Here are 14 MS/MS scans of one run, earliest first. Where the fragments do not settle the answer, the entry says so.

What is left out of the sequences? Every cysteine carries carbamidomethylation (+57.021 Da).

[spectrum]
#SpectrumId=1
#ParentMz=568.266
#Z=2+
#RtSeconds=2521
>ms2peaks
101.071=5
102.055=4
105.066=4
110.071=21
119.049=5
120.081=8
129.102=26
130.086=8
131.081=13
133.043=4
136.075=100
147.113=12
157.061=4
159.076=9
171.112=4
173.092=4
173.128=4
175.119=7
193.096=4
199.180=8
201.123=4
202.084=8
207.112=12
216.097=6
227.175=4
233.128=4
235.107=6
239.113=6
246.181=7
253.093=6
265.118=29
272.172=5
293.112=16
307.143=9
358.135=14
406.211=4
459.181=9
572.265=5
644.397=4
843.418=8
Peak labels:
102.06: imm E
110.07: imm H
131.08: AS-CO internal
136.08: imm Y
159.08: AS internal
173.13: SI-CO internal
199.18: IL-CO internal
201.12: SI internal
227.18: IL internal
239.11: TH internal
253.09: HD internal
265.12: a2
293.11: b2
358.14: y3
459.18: y4
572.27: y5
843.42: y8
Best match: YEASILTHDS
Est. probability: 0.75
Other contenders: none of these (prob. 0.25)
Measured neutral mass: 1134.517 Da

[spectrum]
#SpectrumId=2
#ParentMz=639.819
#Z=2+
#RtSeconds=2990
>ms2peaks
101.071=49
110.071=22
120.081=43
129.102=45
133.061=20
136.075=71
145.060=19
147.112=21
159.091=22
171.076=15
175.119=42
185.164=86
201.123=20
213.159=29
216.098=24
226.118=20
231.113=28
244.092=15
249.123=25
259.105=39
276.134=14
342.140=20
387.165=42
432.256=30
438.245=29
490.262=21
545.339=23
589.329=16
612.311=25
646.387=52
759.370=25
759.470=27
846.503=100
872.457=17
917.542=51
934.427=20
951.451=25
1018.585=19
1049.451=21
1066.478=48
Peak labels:
120.08: imm F
133.06: y1
185.16: a2
213.16: b2
244.09: y2-H2O
934.43: y8-NH3
951.45: y8
1049.45: y9-NH3
1066.48: y9
Best match: VLDSGFREIEN
Est. probability: 0.65
Other contenders: none of these (prob. 0.35)
Measured neutral mass: 1277.623 Da

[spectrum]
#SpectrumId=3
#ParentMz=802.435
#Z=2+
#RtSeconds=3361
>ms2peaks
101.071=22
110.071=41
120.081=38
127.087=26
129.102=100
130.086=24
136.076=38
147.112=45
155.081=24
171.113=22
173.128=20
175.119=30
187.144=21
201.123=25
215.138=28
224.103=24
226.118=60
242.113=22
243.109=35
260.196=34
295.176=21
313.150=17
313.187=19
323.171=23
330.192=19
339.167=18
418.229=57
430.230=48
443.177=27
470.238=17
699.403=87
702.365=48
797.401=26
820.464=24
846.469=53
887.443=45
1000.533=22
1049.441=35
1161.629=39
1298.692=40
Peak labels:
101.07: imm Q
120.08: imm F
129.10: y1-H2O
130.09: y1-NH3
147.11: y1
260.20: y2
702.37: y6
887.44: y9
1000.53: y10
Best match: KIQSFLGGAPTEDLK
Est. probability: 0.90
Monoisotopic mass: 1602.8617 Da | Intensity explained: 28% | Bonds covered: 5 of 14 | Measured neutral mass: 1602.855 Da

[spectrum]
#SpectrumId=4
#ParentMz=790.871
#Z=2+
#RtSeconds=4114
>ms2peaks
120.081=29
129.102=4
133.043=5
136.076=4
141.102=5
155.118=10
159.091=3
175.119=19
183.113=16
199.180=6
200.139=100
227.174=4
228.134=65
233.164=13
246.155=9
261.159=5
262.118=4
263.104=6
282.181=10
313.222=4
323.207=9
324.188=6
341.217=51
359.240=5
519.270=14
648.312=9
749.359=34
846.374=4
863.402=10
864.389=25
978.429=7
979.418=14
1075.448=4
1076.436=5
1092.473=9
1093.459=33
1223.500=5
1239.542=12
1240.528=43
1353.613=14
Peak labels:
120.08: imm F
133.04: imm C(cam)
175.12: y1
199.18: LL-CO internal
200.14: a2
227.17: LL internal
228.13: b2
233.16: LF-CO internal
246.16: y2
261.16: LF internal
262.12: FN internal
313.22: a3
323.21: b3-H2O
324.19: b3-NH3
341.22: b3
359.24: y3
519.27: y4
648.31: y5
749.36: y6
846.37: y7-H2O
864.39: y7
979.42: y8
1075.45: y9-H2O
1076.44: y9-NH3
1093.46: y9
1223.50: y10-NH3
1240.53: y10
1353.61: y11
Best match: NLLFNDN(+0.98)TECLAR
Est. probability: 0.90
Other contenders: NLLFN(+0.98)DNTECLAR (prob. 0.05)
Positional isomers that this scan does not fully resolve.
Monoisotopic mass: 1579.7301 Da | Intensity explained: 85% | Bonds covered: 11 of 12 | Measured neutral mass: 1579.727 Da

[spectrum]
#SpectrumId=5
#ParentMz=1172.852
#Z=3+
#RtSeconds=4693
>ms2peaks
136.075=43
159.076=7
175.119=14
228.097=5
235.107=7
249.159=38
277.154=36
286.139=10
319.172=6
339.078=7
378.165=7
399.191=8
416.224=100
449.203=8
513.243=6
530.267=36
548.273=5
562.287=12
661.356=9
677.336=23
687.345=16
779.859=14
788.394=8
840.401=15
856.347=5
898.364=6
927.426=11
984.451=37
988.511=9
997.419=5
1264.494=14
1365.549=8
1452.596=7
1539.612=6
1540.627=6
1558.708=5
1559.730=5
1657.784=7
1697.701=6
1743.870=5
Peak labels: no assignments
Best match: none found
Measured neutral mass: 3515.534 Da

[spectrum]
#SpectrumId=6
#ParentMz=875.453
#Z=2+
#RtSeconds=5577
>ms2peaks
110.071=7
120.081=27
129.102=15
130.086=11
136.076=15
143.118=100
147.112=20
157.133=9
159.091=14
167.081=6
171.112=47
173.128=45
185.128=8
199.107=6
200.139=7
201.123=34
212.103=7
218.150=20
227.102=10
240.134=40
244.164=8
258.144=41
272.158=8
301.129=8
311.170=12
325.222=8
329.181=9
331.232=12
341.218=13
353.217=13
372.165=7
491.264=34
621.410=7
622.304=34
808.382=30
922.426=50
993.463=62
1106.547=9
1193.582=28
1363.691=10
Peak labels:
143.12: a2
171.11: b2
240.13: b3-H2O
258.14: b3
272.16: SIA internal
329.18: GSIA internal
353.22: b4-H2O
491.26: y5
993.46: y10
Best match: LGSIARASCAASLASASR picked at isotope +1
Est. probability: 0.40
Other contenders: none of these (prob. 0.60)
Measured neutral mass: 1748.891 Da (M+1 peak)

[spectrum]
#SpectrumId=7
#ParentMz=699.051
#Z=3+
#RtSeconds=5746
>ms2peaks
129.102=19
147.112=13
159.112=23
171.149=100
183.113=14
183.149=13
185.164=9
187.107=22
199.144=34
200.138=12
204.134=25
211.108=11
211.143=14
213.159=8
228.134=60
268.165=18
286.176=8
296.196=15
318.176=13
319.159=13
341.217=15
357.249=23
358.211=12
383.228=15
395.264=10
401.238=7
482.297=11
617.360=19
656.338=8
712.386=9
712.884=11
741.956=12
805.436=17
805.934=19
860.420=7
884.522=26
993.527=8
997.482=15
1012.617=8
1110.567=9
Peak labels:
129.10: a2
147.11: y1
187.11: y2-NH3
204.13: y2
358.21: y4
712.88: y13++
805.93: y15++
Best match: GVVLDSVKSQMVRSHLPGGK picked at isotope +1
Est. probability: 0.75
Other contenders: none of these (prob. 0.25)
Measured neutral mass: 2094.131 Da (M+1 peak)

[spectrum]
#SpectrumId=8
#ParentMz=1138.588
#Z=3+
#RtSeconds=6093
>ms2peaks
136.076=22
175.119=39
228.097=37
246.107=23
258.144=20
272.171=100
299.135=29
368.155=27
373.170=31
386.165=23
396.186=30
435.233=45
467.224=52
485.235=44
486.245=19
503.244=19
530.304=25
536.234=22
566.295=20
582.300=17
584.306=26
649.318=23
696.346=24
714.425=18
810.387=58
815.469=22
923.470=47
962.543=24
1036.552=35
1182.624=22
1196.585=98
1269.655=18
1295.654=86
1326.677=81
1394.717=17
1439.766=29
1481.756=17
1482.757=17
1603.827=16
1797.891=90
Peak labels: no assignments
Best match: not identified
Measured neutral mass: 3412.742 Da

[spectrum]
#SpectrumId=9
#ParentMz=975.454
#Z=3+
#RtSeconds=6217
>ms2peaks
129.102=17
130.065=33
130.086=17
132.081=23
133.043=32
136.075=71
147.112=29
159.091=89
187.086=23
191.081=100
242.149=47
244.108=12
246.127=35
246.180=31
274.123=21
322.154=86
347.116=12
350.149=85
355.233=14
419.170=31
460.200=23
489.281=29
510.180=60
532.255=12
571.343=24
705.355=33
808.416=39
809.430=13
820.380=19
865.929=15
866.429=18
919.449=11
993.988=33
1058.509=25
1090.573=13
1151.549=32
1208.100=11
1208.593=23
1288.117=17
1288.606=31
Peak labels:
129.10: y1-H2O
130.09: y1-NH3
133.04: imm C(cam)
136.08: imm Y
147.11: y1
159.09: imm W
244.11: GW internal
246.13: CL-CO internal
246.18: y2
274.12: CL internal
322.15: a2
347.12: WC internal
350.15: b2
460.20: WCL internal
489.28: y4
510.18: b3
705.36: y6
808.42: y14++
820.38: y7
865.93: y15++
866.43: y15++ iso1
919.45: y8
993.99: y18++
1058.51: y19++
1151.55: y20++
1208.10: y21++
1208.59: y21++ iso1
1288.12: y22++
Best match: YWCLWEGAQN(+0.98)GRCPLLVDSEGWVK
Est. probability: 0.98
Monoisotopic mass: 2923.3422 Da | Intensity explained: 72% | Bonds covered: 13 of 23 | Measured neutral mass: 2923.340 Da

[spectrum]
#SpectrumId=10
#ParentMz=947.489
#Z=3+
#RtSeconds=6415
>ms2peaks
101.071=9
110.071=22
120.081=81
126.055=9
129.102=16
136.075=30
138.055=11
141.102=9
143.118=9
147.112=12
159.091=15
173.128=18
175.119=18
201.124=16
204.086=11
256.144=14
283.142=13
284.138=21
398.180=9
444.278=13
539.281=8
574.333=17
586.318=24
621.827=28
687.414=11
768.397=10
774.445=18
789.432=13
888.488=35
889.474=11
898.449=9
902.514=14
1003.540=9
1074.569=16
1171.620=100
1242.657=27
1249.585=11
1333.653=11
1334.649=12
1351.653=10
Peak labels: no assignments
Best match: unidentified
Measured neutral mass: 2839.445 Da

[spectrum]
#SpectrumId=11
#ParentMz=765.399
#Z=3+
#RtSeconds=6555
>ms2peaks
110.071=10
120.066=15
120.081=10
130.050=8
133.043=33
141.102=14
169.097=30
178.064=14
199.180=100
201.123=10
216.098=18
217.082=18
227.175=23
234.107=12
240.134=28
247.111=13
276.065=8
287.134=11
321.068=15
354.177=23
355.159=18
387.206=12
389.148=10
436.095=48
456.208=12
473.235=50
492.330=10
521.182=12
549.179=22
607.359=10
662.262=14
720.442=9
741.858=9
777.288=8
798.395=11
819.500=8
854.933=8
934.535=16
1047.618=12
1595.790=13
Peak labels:
110.07: imm H
120.07: y1
133.04: imm C(cam)
141.10: PA-CO internal
169.10: PA internal
199.18: a2
216.10: y2-H2O
217.08: y2-NH3
227.18: b2
234.11: y2
240.13: PAA internal
276.07: CD internal
287.13: y3-H2O
321.07: CC internal
354.18: PAAN internal
387.21: b3
389.15: CDI internal
436.10: CCD internal
456.21: y5-NH3
473.24: y5
492.33: KHLI internal
549.18: ICCD internal
662.26: b5
798.40: b13++
854.93: b14++
1595.79: b13
Best match: LICCDILDVLDKHLIPAANT
Est. probability: 0.90
Monoisotopic mass: 2293.1810 Da | Intensity explained: 78% | Bonds covered: 8 of 19 | Measured neutral mass: 2293.175 Da

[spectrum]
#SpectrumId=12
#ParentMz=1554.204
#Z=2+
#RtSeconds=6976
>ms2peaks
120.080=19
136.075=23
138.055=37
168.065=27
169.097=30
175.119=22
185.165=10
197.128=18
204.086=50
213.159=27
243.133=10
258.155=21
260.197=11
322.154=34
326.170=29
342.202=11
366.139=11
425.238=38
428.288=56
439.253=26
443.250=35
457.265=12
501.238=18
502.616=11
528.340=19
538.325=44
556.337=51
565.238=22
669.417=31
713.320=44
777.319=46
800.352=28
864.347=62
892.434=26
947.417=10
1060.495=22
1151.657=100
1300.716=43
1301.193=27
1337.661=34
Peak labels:
120.08: imm F
136.08: imm Y
175.12: y1
185.17: a2
213.16: b2
258.16: y2-CH4SO
322.15: y2
342.20: b3
425.24: b4-H2O
443.25: b4
457.27: IETL internal
501.24: y4-CH4SO
528.34: a5
538.33: b5-H2O
556.34: b5
565.24: y4
669.42: b6
713.32: y6-CH4SO
777.32: y6
800.35: y7-CH4SO
864.35: y7
947.42: y8-CH4SO
Best match: VIETLLMDTPSSYEAAMELFSPDQDM(+15.99)R picked at isotope +2
Est. probability: 0.90
Monoisotopic mass: 3104.4028 Da | Intensity explained: 52% | Bonds covered: 10 of 26 | Measured neutral mass: 3106.393 Da (M+2 peak)

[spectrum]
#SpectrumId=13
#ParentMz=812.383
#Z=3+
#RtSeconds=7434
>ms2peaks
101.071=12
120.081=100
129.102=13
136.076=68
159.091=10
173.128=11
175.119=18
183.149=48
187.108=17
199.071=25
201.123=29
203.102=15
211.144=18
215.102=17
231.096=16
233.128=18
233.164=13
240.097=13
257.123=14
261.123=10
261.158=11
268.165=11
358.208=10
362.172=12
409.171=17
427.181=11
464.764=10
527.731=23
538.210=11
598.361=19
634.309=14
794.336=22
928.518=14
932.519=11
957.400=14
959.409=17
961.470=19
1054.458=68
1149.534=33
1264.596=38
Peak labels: no assignments
Best match: no peptide assigned
Measured neutral mass: 2434.127 Da

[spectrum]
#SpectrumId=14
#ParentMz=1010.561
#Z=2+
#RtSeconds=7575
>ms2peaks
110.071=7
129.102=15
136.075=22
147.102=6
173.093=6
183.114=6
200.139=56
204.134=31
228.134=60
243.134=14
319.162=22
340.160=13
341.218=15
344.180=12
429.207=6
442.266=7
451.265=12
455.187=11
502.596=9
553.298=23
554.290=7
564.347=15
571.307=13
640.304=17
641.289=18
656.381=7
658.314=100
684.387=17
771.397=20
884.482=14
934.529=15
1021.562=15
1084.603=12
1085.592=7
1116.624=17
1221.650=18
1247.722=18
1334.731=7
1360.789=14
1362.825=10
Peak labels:
129.10: y1-H2O
200.14: a2
228.13: b2
341.22: b3
771.40: b7
884.48: b8
1116.62: y11-H2O
1247.72: y12
Best match: NILVSEDLVAKVSDFGLAK picked at isotope +2
Est. probability: 0.50
Other contenders: none of these (prob. 0.50)
Measured neutral mass: 2019.107 Da (M+2 peak)

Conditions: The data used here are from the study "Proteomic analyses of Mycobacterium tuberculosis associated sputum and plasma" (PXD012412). Organisms in this study: Mycobacterium tuberculosis and Homo sapiens. Proteins digested by filter-aided sample preparation (FASP) with trypsin; shotgun LC-MS/MS on an Ultimate 3000 nano-LC coupled to a Q Exactive mass spectrometer, data-dependent acquisition. Experimental condition: extract: FASP tryptic digest. The digesting enzyme was trypsin. MS instrument: Q Exactive | fragmentation: HCD.